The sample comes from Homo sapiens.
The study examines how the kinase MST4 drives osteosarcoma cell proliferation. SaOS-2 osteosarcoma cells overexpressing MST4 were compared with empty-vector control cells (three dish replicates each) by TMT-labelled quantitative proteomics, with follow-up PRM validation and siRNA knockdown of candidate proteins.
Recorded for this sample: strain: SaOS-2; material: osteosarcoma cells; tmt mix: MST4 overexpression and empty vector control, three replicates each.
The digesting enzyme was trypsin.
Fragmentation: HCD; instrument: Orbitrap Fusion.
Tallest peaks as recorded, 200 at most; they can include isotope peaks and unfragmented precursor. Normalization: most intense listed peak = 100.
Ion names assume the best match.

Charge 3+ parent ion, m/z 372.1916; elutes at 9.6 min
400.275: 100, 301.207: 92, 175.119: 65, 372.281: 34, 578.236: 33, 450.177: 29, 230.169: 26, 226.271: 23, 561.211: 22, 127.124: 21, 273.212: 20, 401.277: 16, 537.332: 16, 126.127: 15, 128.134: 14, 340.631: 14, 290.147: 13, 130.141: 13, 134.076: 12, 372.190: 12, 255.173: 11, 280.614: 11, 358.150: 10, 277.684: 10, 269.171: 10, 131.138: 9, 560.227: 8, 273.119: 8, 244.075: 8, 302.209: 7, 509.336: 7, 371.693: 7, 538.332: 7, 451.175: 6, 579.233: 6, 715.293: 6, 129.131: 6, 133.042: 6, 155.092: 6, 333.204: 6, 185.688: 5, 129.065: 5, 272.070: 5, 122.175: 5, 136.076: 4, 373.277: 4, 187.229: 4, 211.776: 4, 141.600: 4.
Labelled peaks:
y1: 175.119
y2: 290.147
y3: 450.177
y4: 578.236
y5: 715.293
y5(2+): 358.150
b1: 301.207
b2: 400.275
b3: 537.332
b3(2+): 269.171
b4(2+): 333.204
y2-17: 273.119
y4-18: 560.227
y4-17: 561.211
y4-18(2+): 280.614
a1: 273.212
a3: 509.336
prec(3+): 372.190
immonium C(cam): 133.042
intact tag: 230.169
tag reporter: 126.127
tag reporter: 127.124
tag reporter: 128.134
tag reporter: 129.131
tag reporter: 130.141
tag reporter: 131.138
b1 isotope: 302.209
b2 isotope: 401.277
b3 isotope: 538.332
Putative peptide: (tmt)-AVHQC(cam)DR, confident
Formula: C42[13C]4H76N15[15N]O14S
Precursor error: -2.0 ppm
Bonds covered: 6 of 6
Observed mass: 1113.553 Da